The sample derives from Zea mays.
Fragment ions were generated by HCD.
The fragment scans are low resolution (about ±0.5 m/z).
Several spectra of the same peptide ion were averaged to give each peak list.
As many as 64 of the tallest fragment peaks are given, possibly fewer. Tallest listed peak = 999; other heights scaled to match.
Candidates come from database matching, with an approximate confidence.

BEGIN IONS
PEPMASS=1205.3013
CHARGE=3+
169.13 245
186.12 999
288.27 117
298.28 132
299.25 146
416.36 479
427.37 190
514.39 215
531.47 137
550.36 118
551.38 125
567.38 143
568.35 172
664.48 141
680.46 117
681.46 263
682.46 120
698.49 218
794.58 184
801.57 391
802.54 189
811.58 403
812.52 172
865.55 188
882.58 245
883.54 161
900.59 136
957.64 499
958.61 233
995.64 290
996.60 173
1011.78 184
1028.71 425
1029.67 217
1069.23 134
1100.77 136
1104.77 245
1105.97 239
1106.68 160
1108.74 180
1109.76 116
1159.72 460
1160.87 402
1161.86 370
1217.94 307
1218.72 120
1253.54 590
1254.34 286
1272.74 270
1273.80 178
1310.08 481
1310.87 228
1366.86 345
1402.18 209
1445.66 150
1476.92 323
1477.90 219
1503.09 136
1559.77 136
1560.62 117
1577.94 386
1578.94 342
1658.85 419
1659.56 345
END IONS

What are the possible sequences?
ANIPTNNSALIAIIADEDTVTGFLMAGVGNVDLRK
Chance of being right: 0.99

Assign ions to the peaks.
y3 +LRK = 416.36 | y4 +D = 531.47 | y7 +GNV = 801.57 | y8 +V = 900.59 | y9 +G = 957.64 | y10 +A = 1028.71 | y11 +M = 1159.72 | y12 +L = 1272.74 | y14 +GF = 1476.92 | y15 +T = 1577.94 | y19^2+ = 1011.78 | y20^2+ +D = 1069.23 | y21^2+ +A = 1104.77 | y23^2+ +II = 1217.94 | y24^2+ +A = 1253.54 | y25^2+ +I = 1310.08 | y27^2+ +AL = 1402.18 | y28^2+ +S = 1445.66 | y30^2+ +NN = 1559.77 | y32^2+ +PT = 1658.85 | b2 +AN = 186.12 | b3 +I = 299.25 | y4-17 = 514.39 | y8-18 = 882.58 | b2-17 = 169.13 | b9-18 = 865.55 | y7 isotope = 802.54 | y9 isotope = 958.61 | y10 isotope = 1029.67 | y11 isotope = 1160.87 | y12 isotope = 1273.80 | y15 isotope = 1578.94

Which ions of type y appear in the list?
y3, y4, y7, y8, y9, y10, y11, y12, y14, y15, y19, y20, y21, y23, y24, y25, y27, y28, y30 and y32.

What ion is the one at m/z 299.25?
That's b3 at m/z 299.25, in other words the first 3 residues (ANI), charge 1+.

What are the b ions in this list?
b2 and b3.

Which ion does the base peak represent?
m/z 186.12 corresponds to b2, i.e. the first 2 residues (AN), charge 1+.